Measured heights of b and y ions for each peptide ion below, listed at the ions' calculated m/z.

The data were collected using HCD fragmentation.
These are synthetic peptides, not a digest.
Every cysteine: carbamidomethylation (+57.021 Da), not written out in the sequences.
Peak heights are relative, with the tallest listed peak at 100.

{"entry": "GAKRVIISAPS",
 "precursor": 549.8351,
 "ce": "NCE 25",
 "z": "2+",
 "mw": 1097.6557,
 "ms2": {"203.1026": [100, "y2+"], "274.1397": [6, "y3+"], "361.1718": [2, "y4+"], "369.7529": [1, "b7++"], "448.7874": [18, "b9++"], "474.2558": [1, "y5+"], "497.3138": [11, "b10++"], "625.4144": [5, "b6+"], "738.4985": [12, "b7+"], "825.5305": [7, "b8+"], "896.5676": [99, "b9+"]}}

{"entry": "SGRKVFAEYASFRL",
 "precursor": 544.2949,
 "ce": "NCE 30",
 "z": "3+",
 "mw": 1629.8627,
 "ms2": {"264.6663": [4, "b5++"], "288.2030": [4, "y2+"], "301.1619": [3, "b3+"], "338.2005": [10, "b6++"], "373.7190": [22, "b7++"], "378.7056": [6, "y6++"], "435.2714": [13, "y3+"], "438.2403": [33, "b8++"], "519.7720": [22, "b9++"], "522.3035": [73, "y4+"], "528.3253": [15, "b5+"], "555.2905": [9, "b10++"], "593.3406": [100, "y5+"], "598.8066": [1, "b11++"], "675.3937": [12, "b6+"], "746.4308": [10, "b7+"], "756.4039": [66, "y6+"], "875.4734": [18, "b8+"], "885.4465": [22, "y7+"], "956.4836": [12, "y8+"], "1103.5520": [1, "y9+"]}}

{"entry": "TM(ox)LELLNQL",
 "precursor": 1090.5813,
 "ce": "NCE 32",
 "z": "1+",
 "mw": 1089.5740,
 "ms2": {"249.0903": [66, "b2+"], "260.1605": [12, "y2+"], "362.1744": [54, "b3+"], "374.2034": [14, "y3+"], "491.2170": [100, "b4+"], "604.3011": [60, "b5+"], "717.3851": [20, "b6+"], "959.4866": [10, "b8+"]}}

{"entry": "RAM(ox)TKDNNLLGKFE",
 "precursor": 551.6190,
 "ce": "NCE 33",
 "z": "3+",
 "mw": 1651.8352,
 "ms2": {"148.0604": [49, "y1+"], "295.1288": [100, "y2+"], "297.1683": [3, "y5++"], "302.6654": [2, "b5++"], "360.1789": [17, "b6++"], "375.1809": [16, "b3+"], "417.2003": [36, "b7++"], "423.2238": [21, "y3+"], "467.7533": [3, "y8++"], "474.2218": [25, "b8++"], "476.2286": [28, "b4+"], "480.2453": [63, "y4+"], "525.2667": [4, "y9++"], "530.7639": [29, "b9++"], "587.3058": [13, "b10++"], "589.3142": [2, "y10++"], "593.3293": [65, "y5+"], "604.3235": [8, "b5+"], "615.8166": [9, "b11++"], "639.8381": [2, "y11++"], "679.8641": [23, "b12++"], "706.4134": [13, "y6+"], "719.3505": [7, "b6+"], "753.3983": [6, "b13++"], "820.4564": [3, "y7+"], "833.3934": [4, "b7+"], "934.4993": [2, "y8+"], "947.4363": [3, "b8+"], "1049.5262": [2, "y9+"], "1060.5204": [3, "b9+"], "1173.6045": [2, "b10+"]}}

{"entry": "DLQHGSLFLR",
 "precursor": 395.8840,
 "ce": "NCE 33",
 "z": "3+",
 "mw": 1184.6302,
 "ms2": {"175.1190": [52, "y1+"], "218.1394": [4, "y3++"], "229.1183": [6, "b2+"], "288.2030": [51, "y2+"], "415.2376": [29, "y7++"], "435.2714": [80, "y3+"], "548.3555": [22, "y4+"], "551.2573": [6, "b5+"], "635.3875": [17, "y5+"], "638.2892": [12, "b6+"], "692.4090": [100, "y6+"], "829.4679": [10, "y7+"]}}

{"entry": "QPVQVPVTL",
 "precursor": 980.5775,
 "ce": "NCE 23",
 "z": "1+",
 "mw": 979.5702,
 "ms2": {"233.1496": [1, "y2+"], "325.1870": [6, "b3+"], "429.2708": [61, "y4+"], "453.2456": [9, "b4+"], "528.3392": [8, "y5+"], "552.3140": [100, "b5+"], "649.3668": [2, "b6+"], "656.3978": [7, "y6+"], "748.4352": [10, "b7+"], "755.4662": [1, "y7+"], "849.4828": [9, "b8+"]}}

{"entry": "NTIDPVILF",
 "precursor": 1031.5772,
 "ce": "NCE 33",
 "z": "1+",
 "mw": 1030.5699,
 "ms2": {"216.0979": [92, "b2+"], "279.1703": [13, "y2+"], "329.1819": [37, "b3+"], "392.2544": [10, "y3+"], "444.2089": [100, "b4+"], "541.2617": [35, "b5+"], "588.3755": [45, "y5+"], "640.3301": [79, "b6+"], "753.4141": [71, "b7+"], "866.4982": [13, "b8+"]}}

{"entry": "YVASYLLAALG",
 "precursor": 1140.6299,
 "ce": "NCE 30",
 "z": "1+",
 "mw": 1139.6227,
 "ms2": {"189.1234": [16, "y2+"], "263.1390": [89, "b2+"], "331.1976": [33, "y4+"], "334.1761": [99, "b3+"], "421.2082": [30, "b4+"], "584.2715": [49, "b5+"], "697.3555": [100, "b6+"], "810.4396": [73, "b7+"], "881.4767": [71, "b8+"], "952.5139": [49, "b9+"]}}

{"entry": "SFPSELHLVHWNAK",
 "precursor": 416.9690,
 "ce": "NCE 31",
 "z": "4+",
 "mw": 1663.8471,
 "ms2": {"147.1128": [27, "y1+"], "218.1499": [23, "y2+"], "235.1077": [35, "b2+"], "328.1692": [33, "y5++"], "332.1928": [31, "y3+"], "335.5190": [4, "y8+++"], "377.7034": [11, "y6++"], "434.2454": [11, "y7++"], "445.2386": [11, "y11+++"], "477.5895": [72, "y12+++"], "502.7749": [37, "y8++"], "518.2722": [59, "y4+"], "559.3169": [33, "y9++"], "623.8382": [15, "y10++"], "655.3311": [66, "y5+"], "667.3542": [100, "y11++"], "754.3995": [54, "y6+"], "867.4835": [40, "y7+"], "1004.5425": [14, "y8+"]}}

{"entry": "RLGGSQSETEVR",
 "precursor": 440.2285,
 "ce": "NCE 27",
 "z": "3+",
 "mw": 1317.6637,
 "ms2": {"175.1190": [12, "y1+"], "236.1373": [3, "b5++"], "252.6425": [6, "y4++"], "270.1924": [4, "b2+"], "274.1874": [33, "y2+"], "300.1666": [3, "b6++"], "317.1638": [4, "y5++"], "327.2139": [4, "b3+"], "343.6826": [6, "b7++"], "360.6798": [2, "y6++"], "384.2354": [29, "b4+"], "403.2299": [25, "y3+"], "458.7278": [2, "b9++"], "471.2674": [48, "b5+"], "504.2776": [100, "y4+"], "599.3260": [46, "b6+"], "633.3203": [38, "y5+"], "686.3580": [14, "b7+"], "720.3522": [60, "y6+"], "815.4006": [5, "b8+"]}}

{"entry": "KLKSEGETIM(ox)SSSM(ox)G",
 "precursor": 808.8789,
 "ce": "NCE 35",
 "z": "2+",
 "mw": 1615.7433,
 "ms2": {"223.0747": [100, "y2+"], "242.1863": [22, "b2+"], "310.1067": [77, "y3+"], "370.2813": [22, "b3+"], "397.1388": [16, "y4+"], "484.1708": [21, "y5+"], "567.2972": [10, "b10++"], "586.3559": [22, "b5+"], "610.8132": [11, "b11++"], "631.2062": [42, "y6+"], "654.3292": [14, "b12++"], "697.8452": [13, "b13++"], "771.3629": [15, "b14++"], "772.4199": [29, "b7+"], "873.4677": [18, "b8+"], "986.5517": [64, "b9+"], "1133.5870": [21, "b10+"], "1220.6191": [12, "b11+"], "1307.6511": [16, "b12+"], "1375.5715": [9, "y13+"]}}